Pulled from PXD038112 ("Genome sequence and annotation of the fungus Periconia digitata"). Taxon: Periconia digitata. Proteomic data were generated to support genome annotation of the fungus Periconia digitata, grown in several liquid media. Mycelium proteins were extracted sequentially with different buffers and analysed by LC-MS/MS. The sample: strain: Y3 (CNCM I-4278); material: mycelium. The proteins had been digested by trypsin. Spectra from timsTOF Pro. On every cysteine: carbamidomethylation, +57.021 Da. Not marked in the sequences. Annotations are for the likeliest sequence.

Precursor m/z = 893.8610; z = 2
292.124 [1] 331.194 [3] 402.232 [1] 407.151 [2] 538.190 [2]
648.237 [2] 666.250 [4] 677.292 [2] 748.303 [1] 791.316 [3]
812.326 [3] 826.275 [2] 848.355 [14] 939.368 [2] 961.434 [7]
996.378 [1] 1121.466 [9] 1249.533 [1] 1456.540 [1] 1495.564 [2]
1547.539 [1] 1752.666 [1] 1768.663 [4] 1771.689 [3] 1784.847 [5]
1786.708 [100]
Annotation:
b2: 292.124
y3: 331.194
y4: 402.232
b3: 407.151
b4: 538.190
b5-H2O: 648.237
b5: 666.250
y6: 677.292
y13²⁺: 748.303
y7: 791.316
y14²⁺: 812.326
b6: 826.275
y8: 848.355
b7: 939.368
y9: 961.434
b8: 996.378
y10: 1121.466
y11: 1249.533
b12: 1456.540
y13: 1495.564
parent: 1786.708
Best match: YQDMQCIGNCDAPSK (confident)
Modifications: only the fixed ones
Elemental formula: C71H111N21O27S3
Precursor mass error: -2.6 ppm
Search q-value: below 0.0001
From protein: Integral membrane protein (PDIGIT_LOCUS6130, A0A9W4XIE3)
Protein's organism: Periconia digitata
Neutral mass: 1785.707 Da
Order taken from the database: C10-D11, P13-K15